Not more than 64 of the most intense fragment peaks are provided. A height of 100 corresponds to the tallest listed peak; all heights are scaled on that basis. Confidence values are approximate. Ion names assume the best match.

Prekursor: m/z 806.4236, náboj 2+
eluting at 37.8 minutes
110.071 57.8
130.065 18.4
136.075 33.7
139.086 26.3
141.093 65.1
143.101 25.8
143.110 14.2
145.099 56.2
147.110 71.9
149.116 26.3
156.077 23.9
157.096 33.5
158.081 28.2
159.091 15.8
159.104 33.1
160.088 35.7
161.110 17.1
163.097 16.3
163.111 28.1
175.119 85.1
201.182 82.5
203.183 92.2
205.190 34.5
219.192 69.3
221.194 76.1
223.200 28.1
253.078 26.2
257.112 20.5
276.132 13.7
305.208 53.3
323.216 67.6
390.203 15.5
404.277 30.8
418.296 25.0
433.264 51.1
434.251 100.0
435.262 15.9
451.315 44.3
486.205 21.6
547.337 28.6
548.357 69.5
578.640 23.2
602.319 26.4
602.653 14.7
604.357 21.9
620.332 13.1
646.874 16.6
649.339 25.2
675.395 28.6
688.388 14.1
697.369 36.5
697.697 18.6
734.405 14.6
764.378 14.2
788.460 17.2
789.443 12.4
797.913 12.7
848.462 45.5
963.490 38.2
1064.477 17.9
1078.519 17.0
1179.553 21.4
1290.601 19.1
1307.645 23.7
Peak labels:
mz,ion
175.119,y1+
548.357,y4+
848.462,y7+
963.490,y8+
1078.519,y9+
1179.553,y10+
433.264,b1+
649.339,b3+
764.378,b4+
1064.477,b7+
797.913,prec-NH3++
Possible sequences:
- [iTRAQ8plex]-QTN[Deamidated]DGQDLFIR (confidence 99%)
Theoretical neutral mass: 1610.8207 Da
Precursor mass error: +7.4 ppm
Share of listed intensity explained: 18%
Bond coverage: 6 of 10
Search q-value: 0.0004
Observed mass: 1610.833 Da
Residues the ladder does not order: G5-D7, L8-I10

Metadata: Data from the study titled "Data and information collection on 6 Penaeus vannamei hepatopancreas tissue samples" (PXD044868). Sample source (organism): Penaeus vannamei. Sample details: material: hepatopancreas; treatment: white spot syndrome virus infection; time: 12 h post infection. Cleaved with trypsin. The mass spectrometer was Q Exactive HF.